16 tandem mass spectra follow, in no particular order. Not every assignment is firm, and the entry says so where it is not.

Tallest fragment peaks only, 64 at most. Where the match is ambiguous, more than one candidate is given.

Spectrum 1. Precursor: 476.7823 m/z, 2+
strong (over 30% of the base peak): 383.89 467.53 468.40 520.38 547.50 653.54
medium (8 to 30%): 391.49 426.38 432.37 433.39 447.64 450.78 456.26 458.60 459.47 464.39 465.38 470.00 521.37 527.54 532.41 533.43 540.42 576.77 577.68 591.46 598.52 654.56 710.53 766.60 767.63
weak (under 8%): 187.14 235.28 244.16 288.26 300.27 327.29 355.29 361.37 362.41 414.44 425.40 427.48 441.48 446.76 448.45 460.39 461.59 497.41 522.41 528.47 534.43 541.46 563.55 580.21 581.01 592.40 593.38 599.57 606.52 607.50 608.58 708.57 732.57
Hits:
1. SVLIDHLR, probability 85%
Annotated peaks:
| m/z | ion |
|---|---|
| 288.26 | y2 |
| 425.40 | y3 |
| 540.42 | y4 |
| 653.54 | y5 |
| 766.60 | y6 |
| 383.89 | y6++ |
| 187.14 | b2 |
| 300.27 | b3 |
| 467.53 | precursor-H2O++ |
| 541.46 | y4 M+1 |
| 654.56 | y5 M+1 |
| 767.63 | y6 M+1 |

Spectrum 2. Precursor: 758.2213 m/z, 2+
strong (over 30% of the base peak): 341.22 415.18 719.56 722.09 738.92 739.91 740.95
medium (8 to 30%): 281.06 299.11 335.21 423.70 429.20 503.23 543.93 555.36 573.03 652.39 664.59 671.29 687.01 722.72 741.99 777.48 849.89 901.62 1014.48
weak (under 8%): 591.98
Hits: no confident match

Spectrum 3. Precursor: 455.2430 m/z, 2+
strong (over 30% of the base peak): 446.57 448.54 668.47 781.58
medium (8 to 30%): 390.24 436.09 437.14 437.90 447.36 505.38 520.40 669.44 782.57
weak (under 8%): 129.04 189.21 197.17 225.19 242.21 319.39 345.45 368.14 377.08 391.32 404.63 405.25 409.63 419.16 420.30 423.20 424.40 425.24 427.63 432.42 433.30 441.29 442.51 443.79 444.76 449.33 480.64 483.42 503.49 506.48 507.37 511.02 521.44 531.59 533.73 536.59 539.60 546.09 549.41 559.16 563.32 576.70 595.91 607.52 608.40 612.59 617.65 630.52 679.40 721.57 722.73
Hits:
1. KLYDAGSR, probability 95%
Annotated peaks:
| m/z | ion |
|---|---|
| 319.39 | y3 |
| 390.24 | y4 |
| 505.38 | y5 |
| 668.47 | y6 |
| 781.58 | y7 |
| 520.40 | b4 |
| 225.19 | b2-NH3 |
| 630.52 | b6-H2O |
| 446.57 | precursor-H2O++ |
| 506.48 | y5 M+1 |
| 521.44 | b4 M+1 |
| 669.44 | y6 M+1 |
| 782.57 | y7 M+1 |

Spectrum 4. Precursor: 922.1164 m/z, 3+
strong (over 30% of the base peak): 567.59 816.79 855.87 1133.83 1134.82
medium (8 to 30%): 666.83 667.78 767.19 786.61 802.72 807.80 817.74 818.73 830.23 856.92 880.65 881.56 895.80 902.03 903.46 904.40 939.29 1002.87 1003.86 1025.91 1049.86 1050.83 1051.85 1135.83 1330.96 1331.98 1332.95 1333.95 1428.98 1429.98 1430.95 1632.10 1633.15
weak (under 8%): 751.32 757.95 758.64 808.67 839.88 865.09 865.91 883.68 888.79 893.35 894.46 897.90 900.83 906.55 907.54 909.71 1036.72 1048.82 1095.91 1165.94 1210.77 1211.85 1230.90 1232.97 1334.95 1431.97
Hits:
1. SHAGLFMSFQSPIEVPGVSNDEFLR, probability 65%
Annotated peaks:
| m/z | ion |
|---|---|
| 880.65 | y7 |
| 1036.72 | y9 |
| 1133.83 | y10 |
| 567.59 | y10++ |
| 1232.97 | y11 |
| 786.61 | y14++ |
| 830.23 | y15++ |
| 767.19 | b14++ |
| 1632.10 | b15 |
| 816.79 | b15++ |
| 865.09 | b16++ |
| 1165.94 | b22++ |
| 807.80 | b15-H2O++ |
| 881.56 | y7 M+1 |
| 1134.82 | y10 M+1 |
| 1633.15 | b15 M+1 |

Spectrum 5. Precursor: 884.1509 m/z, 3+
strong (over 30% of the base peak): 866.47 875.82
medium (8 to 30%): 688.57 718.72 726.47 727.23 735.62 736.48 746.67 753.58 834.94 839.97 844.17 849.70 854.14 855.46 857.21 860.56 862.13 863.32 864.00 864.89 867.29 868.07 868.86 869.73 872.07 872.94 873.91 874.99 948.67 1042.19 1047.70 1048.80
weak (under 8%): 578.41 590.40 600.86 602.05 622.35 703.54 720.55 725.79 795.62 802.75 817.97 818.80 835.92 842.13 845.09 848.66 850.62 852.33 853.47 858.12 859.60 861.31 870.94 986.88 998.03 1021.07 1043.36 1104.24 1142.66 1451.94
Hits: no peptide assigned

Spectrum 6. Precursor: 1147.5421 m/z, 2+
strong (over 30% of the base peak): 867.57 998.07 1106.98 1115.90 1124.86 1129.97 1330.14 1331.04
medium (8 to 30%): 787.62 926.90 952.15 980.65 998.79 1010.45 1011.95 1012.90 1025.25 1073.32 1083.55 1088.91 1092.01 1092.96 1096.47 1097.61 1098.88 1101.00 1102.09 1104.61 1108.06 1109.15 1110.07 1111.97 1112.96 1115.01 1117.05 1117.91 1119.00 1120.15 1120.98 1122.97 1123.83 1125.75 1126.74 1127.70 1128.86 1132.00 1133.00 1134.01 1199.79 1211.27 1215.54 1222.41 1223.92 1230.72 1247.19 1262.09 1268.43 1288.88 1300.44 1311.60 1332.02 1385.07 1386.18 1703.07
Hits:
1. YLDLSGNM[Oxidation]LM[Oxidation]GSISDSIGNFK, probability 35%
Annotated peaks:
| m/z | ion |
|---|---|
| 867.57 | y8 |
| 980.65 | y9 |
| 1124.86 | y11 |
| 1703.07 | y16 |
| 952.15 | y18++ |
| 1125.75 | y11 M+1 |

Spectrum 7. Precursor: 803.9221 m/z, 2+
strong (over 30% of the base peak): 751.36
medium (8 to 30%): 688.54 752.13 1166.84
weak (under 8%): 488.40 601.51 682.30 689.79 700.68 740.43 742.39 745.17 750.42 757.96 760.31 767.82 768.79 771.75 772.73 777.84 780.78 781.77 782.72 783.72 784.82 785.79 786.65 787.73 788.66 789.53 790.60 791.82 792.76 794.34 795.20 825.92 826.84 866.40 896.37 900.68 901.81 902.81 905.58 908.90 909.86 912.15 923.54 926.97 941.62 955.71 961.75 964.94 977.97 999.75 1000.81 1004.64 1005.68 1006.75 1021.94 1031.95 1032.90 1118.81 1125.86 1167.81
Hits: unknown

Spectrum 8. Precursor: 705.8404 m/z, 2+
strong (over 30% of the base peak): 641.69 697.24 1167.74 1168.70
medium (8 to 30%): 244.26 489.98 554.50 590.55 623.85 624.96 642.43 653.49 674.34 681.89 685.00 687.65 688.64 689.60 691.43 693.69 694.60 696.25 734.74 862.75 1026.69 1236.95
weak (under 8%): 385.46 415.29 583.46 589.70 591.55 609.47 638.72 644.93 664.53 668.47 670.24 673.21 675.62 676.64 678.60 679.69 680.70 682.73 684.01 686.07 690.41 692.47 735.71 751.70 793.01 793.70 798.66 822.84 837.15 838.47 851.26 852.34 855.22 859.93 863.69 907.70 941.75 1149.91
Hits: no peptide assigned

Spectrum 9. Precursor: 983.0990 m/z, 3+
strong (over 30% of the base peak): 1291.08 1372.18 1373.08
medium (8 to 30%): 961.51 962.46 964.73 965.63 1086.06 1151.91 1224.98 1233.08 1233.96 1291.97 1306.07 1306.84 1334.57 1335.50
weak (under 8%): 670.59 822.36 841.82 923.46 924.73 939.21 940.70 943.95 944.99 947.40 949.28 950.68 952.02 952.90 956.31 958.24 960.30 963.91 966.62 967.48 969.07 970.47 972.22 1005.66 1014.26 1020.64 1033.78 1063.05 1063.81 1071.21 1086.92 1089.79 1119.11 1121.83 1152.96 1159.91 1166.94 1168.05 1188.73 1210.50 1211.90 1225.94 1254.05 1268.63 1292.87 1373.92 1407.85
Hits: no confident match

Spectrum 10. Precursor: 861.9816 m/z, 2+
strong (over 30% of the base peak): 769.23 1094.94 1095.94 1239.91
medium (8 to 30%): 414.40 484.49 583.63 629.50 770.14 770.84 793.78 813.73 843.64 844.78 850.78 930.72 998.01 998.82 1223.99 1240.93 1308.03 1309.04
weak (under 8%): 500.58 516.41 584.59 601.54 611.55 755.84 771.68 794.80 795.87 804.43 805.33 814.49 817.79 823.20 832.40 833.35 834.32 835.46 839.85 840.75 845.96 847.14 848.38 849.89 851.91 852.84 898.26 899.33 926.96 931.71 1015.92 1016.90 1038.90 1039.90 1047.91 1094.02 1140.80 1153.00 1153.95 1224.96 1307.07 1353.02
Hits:
1. IAWEEPFGPIVPVIR, probability 98%
Annotated peaks:
| m/z | ion |
|---|---|
| 484.49 | y4 |
| 583.63 | y5 |
| 793.78 | y7 |
| 850.78 | y8 |
| 998.01 | y9 |
| 1094.94 | y10 |
| 1223.99 | y11 |
| 1353.02 | y12 |
| 500.58 | b4 |
| 629.50 | b5 |
| 930.72 | b8 |
| 1140.80 | b10 |
| 1239.91 | b11 |
| 611.55 | b5-H2O |
| 601.54 | a5 |
| 794.80 | y7 M+1 |
| 851.91 | y8 M+1 |
| 931.71 | b8 M+1 |
| 1095.94 | y10 M+1 |
| 1224.96 | y11 M+1 |
| 1240.93 | b11 M+1 |

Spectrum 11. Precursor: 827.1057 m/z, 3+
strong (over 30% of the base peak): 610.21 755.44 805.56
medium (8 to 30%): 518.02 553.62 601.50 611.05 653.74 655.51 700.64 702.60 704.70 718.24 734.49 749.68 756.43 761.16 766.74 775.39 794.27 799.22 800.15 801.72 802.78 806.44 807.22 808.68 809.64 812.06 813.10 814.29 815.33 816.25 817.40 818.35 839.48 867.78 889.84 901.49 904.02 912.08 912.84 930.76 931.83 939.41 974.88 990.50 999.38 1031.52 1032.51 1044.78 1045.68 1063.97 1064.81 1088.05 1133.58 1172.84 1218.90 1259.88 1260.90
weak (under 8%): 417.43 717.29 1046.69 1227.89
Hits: no reliable match

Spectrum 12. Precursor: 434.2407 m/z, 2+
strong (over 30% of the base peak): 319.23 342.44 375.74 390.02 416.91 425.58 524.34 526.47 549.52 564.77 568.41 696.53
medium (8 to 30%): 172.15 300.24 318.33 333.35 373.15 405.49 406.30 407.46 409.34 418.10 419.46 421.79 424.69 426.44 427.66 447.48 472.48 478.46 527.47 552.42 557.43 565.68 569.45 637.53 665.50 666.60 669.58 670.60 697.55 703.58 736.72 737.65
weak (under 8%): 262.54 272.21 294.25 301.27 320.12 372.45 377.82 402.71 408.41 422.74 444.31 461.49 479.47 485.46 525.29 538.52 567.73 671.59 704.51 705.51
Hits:
1. GNFAALFK, probability 90%
Annotated peaks:
| m/z | ion |
|---|---|
| 294.25 | y2 |
| 407.46 | y3 |
| 478.46 | y4 |
| 549.52 | y5 |
| 696.53 | y6 |
| 172.15 | b2 |
| 319.23 | b3 |
| 372.45 | b4-H2O |
| 373.15 | b4-NH3 |
| 444.31 | b5-NH3 |
| 557.43 | b6-NH3 |
| 703.58 | b7-H2O |
| 425.58 | precursor-H2O++ |
| 479.47 | y4 M+1 |
| 697.55 | y6 M+1 |

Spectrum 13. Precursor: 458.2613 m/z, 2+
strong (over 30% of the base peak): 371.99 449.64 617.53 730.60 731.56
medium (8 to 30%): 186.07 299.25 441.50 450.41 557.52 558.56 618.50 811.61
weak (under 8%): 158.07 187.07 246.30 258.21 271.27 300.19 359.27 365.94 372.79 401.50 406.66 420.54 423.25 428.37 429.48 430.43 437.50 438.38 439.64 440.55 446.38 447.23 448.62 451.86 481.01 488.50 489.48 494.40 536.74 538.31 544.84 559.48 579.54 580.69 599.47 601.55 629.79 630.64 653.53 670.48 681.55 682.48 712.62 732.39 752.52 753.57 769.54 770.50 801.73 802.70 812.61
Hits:
1. LNAEELVK, probability 75%
Annotated peaks:
| m/z | ion |
|---|---|
| 488.50 | y4 |
| 617.53 | y5 |
| 299.25 | b3 |
| 428.37 | b4 |
| 557.52 | b5 |
| 769.54 | b7 |
| 752.52 | b7-NH3 |
| 271.27 | a3 |
| 449.64 | precursor-H2O++ |
| 489.48 | y4 M+1 |
| 618.50 | y5 M+1 |
| 753.57 | b7-NH3 M+1 |
| 770.50 | b7 M+1 |

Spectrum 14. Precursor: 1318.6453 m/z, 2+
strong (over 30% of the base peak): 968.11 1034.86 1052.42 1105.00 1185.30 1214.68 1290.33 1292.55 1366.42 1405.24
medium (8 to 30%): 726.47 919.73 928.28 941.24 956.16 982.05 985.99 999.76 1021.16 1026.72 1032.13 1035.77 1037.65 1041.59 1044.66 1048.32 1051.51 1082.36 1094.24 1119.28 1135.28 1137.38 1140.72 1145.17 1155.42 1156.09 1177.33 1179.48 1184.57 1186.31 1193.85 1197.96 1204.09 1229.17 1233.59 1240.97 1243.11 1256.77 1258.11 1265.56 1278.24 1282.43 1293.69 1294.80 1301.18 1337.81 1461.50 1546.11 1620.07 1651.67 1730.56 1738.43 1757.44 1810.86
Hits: unassigned

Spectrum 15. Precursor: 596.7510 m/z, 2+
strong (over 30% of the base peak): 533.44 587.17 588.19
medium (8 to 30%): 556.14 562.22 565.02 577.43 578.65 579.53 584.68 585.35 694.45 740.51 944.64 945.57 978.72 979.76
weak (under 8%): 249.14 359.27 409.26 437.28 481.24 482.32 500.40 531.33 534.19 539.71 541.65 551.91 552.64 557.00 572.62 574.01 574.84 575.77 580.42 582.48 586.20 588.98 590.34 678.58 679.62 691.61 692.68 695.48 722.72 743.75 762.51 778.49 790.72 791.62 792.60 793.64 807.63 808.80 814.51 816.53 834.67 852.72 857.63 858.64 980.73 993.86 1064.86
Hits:
1. TM[Oxidation]SYYGDSPR, probability 65%
Annotated peaks:
| m/z | ion |
|---|---|
| 359.27 | y3 |
| 531.33 | y5 |
| 694.45 | y6 |
| 857.63 | y7 |
| 944.64 | y8 |
| 249.14 | b2 |
| 481.24 | b4-H2O |
| 816.53 | b7-H2O |
| 588.19 | precursor-H2O++ |
| 695.48 | y6 M+1 |
| 858.64 | y7 M+1 |
| 945.57 | y8 M+1 |

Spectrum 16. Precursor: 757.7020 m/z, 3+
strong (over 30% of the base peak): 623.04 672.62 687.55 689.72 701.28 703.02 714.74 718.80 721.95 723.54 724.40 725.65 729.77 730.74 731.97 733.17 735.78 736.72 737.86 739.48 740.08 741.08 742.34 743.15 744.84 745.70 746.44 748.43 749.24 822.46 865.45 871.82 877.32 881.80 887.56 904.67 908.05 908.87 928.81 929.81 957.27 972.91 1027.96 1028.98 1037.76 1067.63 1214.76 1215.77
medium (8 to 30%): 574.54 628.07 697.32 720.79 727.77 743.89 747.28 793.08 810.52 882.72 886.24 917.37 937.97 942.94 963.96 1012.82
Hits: not identified

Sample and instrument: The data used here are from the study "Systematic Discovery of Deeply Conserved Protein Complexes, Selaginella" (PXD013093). Sample origin: Selaginella moellendorffii. The proteins had been digested by trypsin. The instrument used was Orbitrap Fusion Lumos. Fragment tolerance: 0.5 m/z.